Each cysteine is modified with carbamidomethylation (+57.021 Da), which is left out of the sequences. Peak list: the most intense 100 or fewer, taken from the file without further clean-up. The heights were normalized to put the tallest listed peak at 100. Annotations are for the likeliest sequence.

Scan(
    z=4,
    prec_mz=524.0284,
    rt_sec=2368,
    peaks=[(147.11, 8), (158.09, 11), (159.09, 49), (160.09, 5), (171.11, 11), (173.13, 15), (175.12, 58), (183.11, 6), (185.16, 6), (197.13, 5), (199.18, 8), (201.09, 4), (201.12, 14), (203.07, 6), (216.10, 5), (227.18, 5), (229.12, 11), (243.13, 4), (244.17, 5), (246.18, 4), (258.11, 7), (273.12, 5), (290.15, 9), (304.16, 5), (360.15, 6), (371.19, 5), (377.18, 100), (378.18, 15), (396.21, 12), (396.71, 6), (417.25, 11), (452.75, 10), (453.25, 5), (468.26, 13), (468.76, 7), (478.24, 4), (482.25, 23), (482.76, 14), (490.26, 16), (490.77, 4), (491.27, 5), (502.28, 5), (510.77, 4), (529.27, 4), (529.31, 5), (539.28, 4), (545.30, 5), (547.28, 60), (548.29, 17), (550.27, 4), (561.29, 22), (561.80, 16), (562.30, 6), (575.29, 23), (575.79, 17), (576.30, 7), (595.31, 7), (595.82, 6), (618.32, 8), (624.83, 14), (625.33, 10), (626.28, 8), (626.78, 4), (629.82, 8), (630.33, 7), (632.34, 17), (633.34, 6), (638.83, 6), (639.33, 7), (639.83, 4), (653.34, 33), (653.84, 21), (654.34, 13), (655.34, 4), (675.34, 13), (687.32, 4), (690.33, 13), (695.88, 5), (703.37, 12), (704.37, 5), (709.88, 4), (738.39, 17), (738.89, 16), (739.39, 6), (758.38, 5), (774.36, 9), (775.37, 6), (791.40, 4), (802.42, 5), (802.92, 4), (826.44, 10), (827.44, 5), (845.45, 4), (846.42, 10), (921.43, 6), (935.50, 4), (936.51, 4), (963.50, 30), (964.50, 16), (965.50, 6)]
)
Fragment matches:
175.12	y1
290.15	y2
377.18	y3
490.26	y4
547.28	y5
618.32	y6
675.34	y7
845.45	y9
229.12	b2
826.44	b7
963.50	b8
482.25	b8++
575.29	b9++
624.83	b10++
653.34	b11++
709.88	b12++
738.39	b13++
802.42	b15++
158.09	y1-NH3
273.12	y2-NH3
360.15	y3-NH3
529.27	y5-H2O
595.31	b5-H2O
201.12	a2
935.50	a8
171.11	internal GL
203.07	internal SD
159.09	immonium W
160.09	immonium W M+1
378.18	y3 M+1
482.76	b8++ M+1
491.27	y4 M+1
548.29	y5 M+1
575.79	b9++ M+1
576.30	b9++ M+2
625.33	b10++ M+1
653.84	b11++ M+1
738.89	b13++ M+1
739.39	b13++ M+2
802.92	b15++ M+1
827.44	b7 M+1
936.51	a8 M+1
964.50	b8 M+1
965.50	b8 M+2
Candidate peptides:
1. LDLDRVNHWVGLGAGLSDR (99%)
Modifications: none; Monoisotopic mass: 2092.0814 Da; Mass error: +1.5 ppm; Cleavages seen: 13 of 18; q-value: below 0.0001; From protein: Small ribosomal subunit protein bS16 (rpsP, B6EGB9); Position in protein: 66-84; Order not fixed by the main ion series: L1-D2, L3-N7
Looks chimeric with: KPELDAHLVADSIASQLER [z=4] - y2 304.16, y3 417.25, y4 545.30, y5 632.34, b6 654.34, y6 703.37, b7 791.40

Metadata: The sample is from Aliivibrio salmonicida LFI1238. Conditions of this sample: strain: LFI1238; medium: minimal medium with 1% beta-chitin as sole carbon source; time: mid-exponential phase. The protease here was trypsin. The measurements used Q Exactive as the mass spectrometer and HCD for fragmentation.